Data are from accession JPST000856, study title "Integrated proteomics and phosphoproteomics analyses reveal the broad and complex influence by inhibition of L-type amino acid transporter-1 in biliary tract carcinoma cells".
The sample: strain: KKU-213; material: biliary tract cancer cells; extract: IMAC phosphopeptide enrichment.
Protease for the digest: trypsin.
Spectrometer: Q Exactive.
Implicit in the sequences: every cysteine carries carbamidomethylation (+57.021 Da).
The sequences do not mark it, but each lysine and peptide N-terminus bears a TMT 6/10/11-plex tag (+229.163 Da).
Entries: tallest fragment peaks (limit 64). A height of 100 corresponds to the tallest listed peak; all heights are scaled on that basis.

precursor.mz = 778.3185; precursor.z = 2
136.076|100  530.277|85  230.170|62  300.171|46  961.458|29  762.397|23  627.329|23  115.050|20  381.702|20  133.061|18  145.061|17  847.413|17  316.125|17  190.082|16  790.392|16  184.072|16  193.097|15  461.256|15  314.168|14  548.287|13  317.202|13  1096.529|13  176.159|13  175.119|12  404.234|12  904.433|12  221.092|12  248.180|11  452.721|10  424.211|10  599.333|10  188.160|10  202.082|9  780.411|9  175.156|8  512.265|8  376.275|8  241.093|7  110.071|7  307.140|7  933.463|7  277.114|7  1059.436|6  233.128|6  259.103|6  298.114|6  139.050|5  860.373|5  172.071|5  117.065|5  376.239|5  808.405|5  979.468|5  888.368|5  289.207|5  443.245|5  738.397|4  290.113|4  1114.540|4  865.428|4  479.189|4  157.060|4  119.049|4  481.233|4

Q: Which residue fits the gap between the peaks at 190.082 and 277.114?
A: The spacing comes out at 87.032. That corresponds to serine (S), residue mass 87.032.

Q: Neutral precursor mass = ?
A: (m/z − 1.00728) × 2 = 1554.622 Da.

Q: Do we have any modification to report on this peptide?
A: Yes, it carries phosphorylation on S4.

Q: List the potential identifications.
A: SSGS[Phospho]PYGGGYGSGGG, 0.99

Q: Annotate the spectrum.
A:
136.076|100[imm(Y)]  530.277|85[b4-H3PO4]  230.170|62[tag ion]  300.171|46[unknown]  961.458|29[b9-H3PO4]  762.397|23[unknown]  627.329|23[b5-H3PO4]  115.050|20[y2-H2O]  381.702|20[unknown]  133.061|18[y2]  145.061|17[int(SG)]  847.413|17[b7-H3PO4]  316.125|17[y5-H2O]  190.082|16[y3]  790.392|16[b6-H3PO4]  184.072|16[int(GSG-H2O)]  193.097|15[int(YG-CO)]  461.256|15[b3]  314.168|14[unknown]  548.287|13[unknown]  317.202|13[b1]  1096.529|13[unknown]  176.159|13[unknown]  175.119|12[unknown]  404.234|12[b2]  904.433|12[b8-H3PO4]  221.092|12[int(YG)]  248.180|11[unknown]  452.721|10[unknown]  424.211|10[unknown]  599.333|10[unknown]  188.160|10[unknown]  202.082|9[int(GSG)]  780.411|9[unknown]  175.156|8[unknown]  512.265|8[unknown]  376.275|8[unknown]  241.093|7[unknown]  110.071|7[unknown]  307.140|7[unknown]  933.463|7[unknown]  277.114|7[y4]  1059.436|6[b9]  233.128|6[unknown]  259.103|6[y4-H2O]  298.114|6[unknown]  139.050|5[unknown]  860.373|5[a6]  172.071|5[y3-H2O]  117.065|5[int(SG-CO)]  376.239|5[a2]  808.405|5[unknown]  979.468|5[unknown]  888.368|5[b6]  289.207|5[a1]  443.245|5[b3-H2O]  738.397|4[unknown]  290.113|4[unknown]  1114.540|4[unknown]  865.428|4[unknown]  479.189|4[y6-H2O]  157.060|4[unknown]  119.049|4[unknown]  481.233|4[unknown]